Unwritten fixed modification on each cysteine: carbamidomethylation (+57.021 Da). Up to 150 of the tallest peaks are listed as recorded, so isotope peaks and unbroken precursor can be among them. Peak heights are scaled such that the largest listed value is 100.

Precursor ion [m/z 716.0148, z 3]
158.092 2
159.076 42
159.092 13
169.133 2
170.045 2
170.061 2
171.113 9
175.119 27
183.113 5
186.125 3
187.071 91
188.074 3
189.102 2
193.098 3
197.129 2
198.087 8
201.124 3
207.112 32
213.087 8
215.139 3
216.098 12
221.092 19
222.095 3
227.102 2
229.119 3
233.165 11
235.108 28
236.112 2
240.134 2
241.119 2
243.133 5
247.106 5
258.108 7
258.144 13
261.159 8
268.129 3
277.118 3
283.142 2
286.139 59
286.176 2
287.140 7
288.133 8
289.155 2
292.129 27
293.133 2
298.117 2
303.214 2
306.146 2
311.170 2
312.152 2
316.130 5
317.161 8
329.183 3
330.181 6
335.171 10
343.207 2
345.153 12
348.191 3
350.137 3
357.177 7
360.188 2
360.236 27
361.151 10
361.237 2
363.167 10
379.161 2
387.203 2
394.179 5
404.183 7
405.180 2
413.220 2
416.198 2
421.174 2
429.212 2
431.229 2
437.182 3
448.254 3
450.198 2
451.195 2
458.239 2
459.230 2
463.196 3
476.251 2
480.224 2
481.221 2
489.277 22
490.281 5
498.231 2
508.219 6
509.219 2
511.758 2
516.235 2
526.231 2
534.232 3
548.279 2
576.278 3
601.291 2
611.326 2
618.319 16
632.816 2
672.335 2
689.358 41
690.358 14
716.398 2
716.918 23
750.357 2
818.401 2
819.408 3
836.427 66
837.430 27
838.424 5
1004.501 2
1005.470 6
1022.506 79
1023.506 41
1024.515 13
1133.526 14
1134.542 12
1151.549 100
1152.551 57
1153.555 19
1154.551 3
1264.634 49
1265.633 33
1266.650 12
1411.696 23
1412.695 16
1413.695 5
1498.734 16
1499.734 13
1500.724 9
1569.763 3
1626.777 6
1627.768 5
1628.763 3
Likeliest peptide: GEVAYGASFIEWFAEEGKR
Conf.: 0.99
Could also be: none
PTMs: none
Formula: C99H140N24O30
Calculated mass: 2145.0167 Da
Bonds covered: 17 of 18
Observed mass: 2145.023 Da
Order not shown by the fragments: G1-E2
Fragment assignments:
158.092 y1-NH3
159.076 a2
159.092 Imm-W
171.113 int(VA)
175.119 y1
186.125 int(GK)
187.071 b2
188.074 b2 isotope
193.098 int(YG-CO)
198.087 int(GAS-H2O)
201.124 int(EV-CO)
207.112 int(AY-CO)
215.139 int(IE-CO)
216.098 int(GAS)
221.092 int(YG)
222.095 int(YG) isotope
229.119 int(EV)
233.165 int(FI-CO)
235.108 int(AY)
236.112 int(AY) isotope
243.133 int(IE)
258.144 a3
261.159 int(FI)
268.129 b3-H2O
286.139 b3
287.140 b3 isotope
288.133 int(EW-CO)
292.129 int(AYG)
293.133 int(AYG) isotope
298.117 int(EW-H2O)
303.214 y2
306.146 int(ASF)
316.130 int(EW)
329.183 a4
330.181 int(SFI-H2O)
343.207 y3-NH3
348.191 int(SFI)
357.177 b4
360.236 y3
361.237 y3 isotope
363.167 int(AYGA)
379.161 int(YGAS)
429.212 int(IEW)
463.196 int(EWF)
489.277 y4
490.281 y4 isotope
511.758 y8 2+
534.232 int(EWFA)
576.278 y9 2+
601.291 y5-NH3
618.319 y5
632.816 y10 2+
672.335 y6-NH3
689.358 y6
690.358 y6 isotope
836.427 y7
837.430 y7 isotope
1004.501 y8-H2O
1005.470 y8-NH3
1022.506 y8
1023.506 y8 isotope
1024.515 y8 2nd isotope
1151.549 y9
1152.551 y9 isotope
1153.555 y9 2nd isotope
1154.551 y9 3rd isotope
1264.634 y10
1265.633 y10 isotope
1411.696 y11
1412.695 y11 isotope
1413.695 y11 2nd isotope
1498.734 y12
1499.734 y12 isotope
1569.763 y13
1626.777 y14
1627.768 y14 isotope
1628.763 y14 2nd isotope

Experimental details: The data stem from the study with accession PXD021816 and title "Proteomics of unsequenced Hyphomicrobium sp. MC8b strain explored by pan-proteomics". Sample origin: Hyphomicrobium sp. MC8b. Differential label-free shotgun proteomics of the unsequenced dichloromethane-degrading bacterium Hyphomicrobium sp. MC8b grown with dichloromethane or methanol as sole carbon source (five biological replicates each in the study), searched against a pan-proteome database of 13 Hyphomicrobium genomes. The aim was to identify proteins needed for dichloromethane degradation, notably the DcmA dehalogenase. Cleavage enzyme: trypsin. Instrument of acquisition: Q Exactive HF.